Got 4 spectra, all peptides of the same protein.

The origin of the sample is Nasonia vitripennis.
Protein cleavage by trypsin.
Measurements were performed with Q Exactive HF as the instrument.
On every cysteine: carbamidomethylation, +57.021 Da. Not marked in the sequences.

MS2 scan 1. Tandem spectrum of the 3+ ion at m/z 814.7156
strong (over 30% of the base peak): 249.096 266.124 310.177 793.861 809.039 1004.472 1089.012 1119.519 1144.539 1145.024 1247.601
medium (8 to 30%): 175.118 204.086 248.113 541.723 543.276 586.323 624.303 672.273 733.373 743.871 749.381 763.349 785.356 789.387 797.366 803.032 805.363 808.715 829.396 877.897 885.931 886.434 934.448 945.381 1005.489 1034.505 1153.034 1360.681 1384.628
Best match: HQGSFDICHIKDSQGHTFATR [99%]
Marked peaks: 175.118 -> y1; 789.387 -> y7; 1004.472 -> y9; 1119.519 -> y10; 1247.601 -> y11; 624.303 -> y11^2; 1360.681 -> y12; 749.381 -> y13^2; 829.396 -> y14^2; 885.931 -> y15^2; 1089.012 -> y19^2; 1153.034 -> y20^2; 266.124 -> b2; 672.273 -> b6; 785.356 -> b7; 945.381 -> b8; 541.723 -> b9^2; 763.349 -> b13^2; 934.448 -> y16-18^2; 1144.539 -> y20-17^2; 248.113 -> b2-18; 249.096 -> b2-17; 808.715 -> prec-18^3; 809.039 -> prec-17^3

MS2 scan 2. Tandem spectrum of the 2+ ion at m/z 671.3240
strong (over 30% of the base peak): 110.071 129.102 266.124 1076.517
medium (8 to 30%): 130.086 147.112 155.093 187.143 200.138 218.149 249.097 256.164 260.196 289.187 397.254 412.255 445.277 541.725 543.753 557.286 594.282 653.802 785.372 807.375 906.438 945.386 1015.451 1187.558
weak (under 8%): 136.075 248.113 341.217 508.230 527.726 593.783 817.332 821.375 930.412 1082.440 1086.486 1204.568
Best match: HQGSFDICHIK [99%]
Marked peaks: 147.112 -> y1; 260.196 -> y2; 397.254 -> y3; 557.286 -> y4; 1076.517 -> y9; 1204.568 -> y10; 266.124 -> b2; 945.386 -> b8; 1082.440 -> b9; 541.725 -> b9^2; 129.102 -> y1-18; 130.086 -> y1-17; 1187.558 -> y10-17; 593.783 -> y10-18^2; 594.282 -> y10-17^2; 248.113 -> b2-18; 249.097 -> b2-17; 110.071 -> imm H

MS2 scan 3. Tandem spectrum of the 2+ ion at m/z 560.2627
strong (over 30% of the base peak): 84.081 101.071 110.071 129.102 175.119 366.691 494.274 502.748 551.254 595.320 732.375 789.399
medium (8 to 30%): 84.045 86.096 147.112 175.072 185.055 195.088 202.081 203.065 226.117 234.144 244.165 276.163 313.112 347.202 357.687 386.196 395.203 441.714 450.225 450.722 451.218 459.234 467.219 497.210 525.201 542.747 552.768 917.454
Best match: DSQGHTFATR [99%]
Marked peaks: 175.119 -> y1; 276.163 -> y2; 347.202 -> y3; 494.274 -> y4; 595.320 -> y5; 732.375 -> y6; 366.691 -> y6^2; 789.399 -> y7; 395.203 -> y7^2; 917.454 -> y8; 459.234 -> y8^2; 502.748 -> y9^2; 203.065 -> b2; 525.201 -> b5; 357.687 -> y6-18^2; 386.196 -> y7-18^2; 450.225 -> y8-18^2; 450.722 -> y8-17^2; 185.055 -> b2-18; 313.112 -> b3-18; 175.072 -> a2; 497.210 -> a5; 551.254 -> prec-18^2; 195.088 -> GH internal; 84.045 -> imm Q-17; 101.071 -> imm Q; 110.071 -> imm H

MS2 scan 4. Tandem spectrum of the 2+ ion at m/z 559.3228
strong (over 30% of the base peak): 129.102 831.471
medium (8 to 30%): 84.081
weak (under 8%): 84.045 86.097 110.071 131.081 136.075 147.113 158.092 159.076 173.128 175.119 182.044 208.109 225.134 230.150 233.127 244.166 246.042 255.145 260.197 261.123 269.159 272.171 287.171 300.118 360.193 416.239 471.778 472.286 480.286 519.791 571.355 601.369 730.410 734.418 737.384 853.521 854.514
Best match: GTKPYVSLPR [99%]
Marked peaks: 175.119 -> y1; 272.171 -> y2; 472.286 -> y4; 571.355 -> y5; 734.418 -> y6; 831.471 -> y7; 416.239 -> y7^2; 480.286 -> y8^2; 159.076 -> b2; 287.171 -> b3; 158.092 -> y1-17; 255.145 -> y2-17; 471.778 -> y8-17^2; 269.159 -> b3-18; 131.081 -> a2; 230.150 -> TK internal; 233.127 -> PY-28 internal; 261.123 -> PY internal; 360.193 -> PYV internal; 84.081 -> imm K-17; 86.097 -> imm L/I; 136.075 -> imm Y

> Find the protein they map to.
40S ribosomal protein S4 (100115802, A0A7M7G1B5).

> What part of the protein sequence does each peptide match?
HQGSFDICHIK (201-211), HQGSFDICHIKDSQGHTFATR (201-221), DSQGHTFATR (212-221), GTKPYVSLPR (231-240).

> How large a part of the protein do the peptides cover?
Residue count: 31 covered of 262 total (12%).